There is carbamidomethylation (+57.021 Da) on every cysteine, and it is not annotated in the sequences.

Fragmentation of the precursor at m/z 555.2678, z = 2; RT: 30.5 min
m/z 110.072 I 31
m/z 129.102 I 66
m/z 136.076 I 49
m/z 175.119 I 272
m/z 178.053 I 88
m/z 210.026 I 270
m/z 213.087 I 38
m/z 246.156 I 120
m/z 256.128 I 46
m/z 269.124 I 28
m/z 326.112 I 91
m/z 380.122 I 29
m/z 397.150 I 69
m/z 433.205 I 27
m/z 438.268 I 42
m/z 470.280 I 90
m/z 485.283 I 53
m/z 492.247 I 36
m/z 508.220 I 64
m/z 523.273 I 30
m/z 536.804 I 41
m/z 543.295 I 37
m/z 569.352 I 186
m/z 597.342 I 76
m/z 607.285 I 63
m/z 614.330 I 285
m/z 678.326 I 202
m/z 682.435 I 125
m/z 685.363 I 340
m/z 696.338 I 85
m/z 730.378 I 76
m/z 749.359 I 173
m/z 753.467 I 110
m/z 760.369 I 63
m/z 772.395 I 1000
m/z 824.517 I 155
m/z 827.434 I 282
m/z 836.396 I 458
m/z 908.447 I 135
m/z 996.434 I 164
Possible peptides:
1. SSVSAAVM(ox)DAR	confident, 99%
Formula: C43H76N14O18S; Calculated mass: 1108.5183 Da; Precursor error: +2.5 ppm; Explained intensity: 55%; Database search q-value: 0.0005; Protein match: SEC7 domain-containing protein (CHLRE_09g390319v5, A0A2K3DE29); Position in protein: 421-431; Measured neutral mass: 1108.521 Da; Stretches of unproven order: S1-V3, S4-A5
Explained peaks:
- 175.12: y1
- 246.16: y2
- 256.13: b3-H2O
- 508.22: y4
- 523.27: precursor-CH4SO 2+
- 607.29: y5
- 614.33: y6-CH4SO
- 678.33: y6
- 685.36: y7-CH4SO
- 749.36: b8
- 772.40: y8-CH4SO
- 836.40: y8

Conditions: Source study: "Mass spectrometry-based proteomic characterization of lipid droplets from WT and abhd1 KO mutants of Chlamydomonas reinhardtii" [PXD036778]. Biological source: Chlamydomonas reinhardtii. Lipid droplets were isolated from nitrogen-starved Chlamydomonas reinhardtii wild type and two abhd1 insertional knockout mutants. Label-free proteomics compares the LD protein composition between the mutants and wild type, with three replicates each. Experimental condition: material: isolated lipid droplets; treatment: nitrogen starvation; genotype: abhd1-2 knockout. Proteolytic enzyme: trypsin. Source instrument: Q Exactive HF.